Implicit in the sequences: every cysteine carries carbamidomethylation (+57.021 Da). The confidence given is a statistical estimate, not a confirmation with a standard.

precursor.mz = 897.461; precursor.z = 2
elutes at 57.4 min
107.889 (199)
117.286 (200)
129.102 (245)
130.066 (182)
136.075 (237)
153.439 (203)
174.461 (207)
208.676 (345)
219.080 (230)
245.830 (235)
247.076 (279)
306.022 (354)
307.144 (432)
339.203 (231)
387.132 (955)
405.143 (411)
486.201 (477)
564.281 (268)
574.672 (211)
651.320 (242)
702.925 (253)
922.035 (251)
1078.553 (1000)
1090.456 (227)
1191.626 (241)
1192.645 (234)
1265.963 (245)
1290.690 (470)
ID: DMGTVVLGKLESGSICK
Probability: 99%
Modified residues: only the fixed ones
Formula: C75H132N20O26S2
Theoretical neutral mass: 1792.9063 Da
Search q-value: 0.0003
Protein's organism: Homo sapiens
Stretches of unproven order: D1-M2, G3-T4, G8-E11, G13-I15, C16-K17
Ion assignments:
- 307.144: y2+
- 564.281: y5+
- 651.320: y6+
- 1078.553: y10+
- 1191.626: y11+
- 1290.690: y12+
- 247.076: b2+
- 405.143: b4+
- 129.102: y1-H2O+
- 387.132: b4-H2O+
- 486.201: b5-H2O+
- 219.080: a2+

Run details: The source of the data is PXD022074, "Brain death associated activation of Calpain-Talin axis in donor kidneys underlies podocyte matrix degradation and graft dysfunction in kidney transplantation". The biological source of the sample is Homo sapiens. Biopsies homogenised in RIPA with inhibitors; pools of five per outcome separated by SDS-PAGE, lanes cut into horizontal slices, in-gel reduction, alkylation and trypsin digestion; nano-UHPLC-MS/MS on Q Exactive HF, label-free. Conditions of this sample: run type: fraction series; material: kidney cortex biopsy, pooled; fraction: gel slice 10. The protease used was trypsin. Run on Q Exactive HF.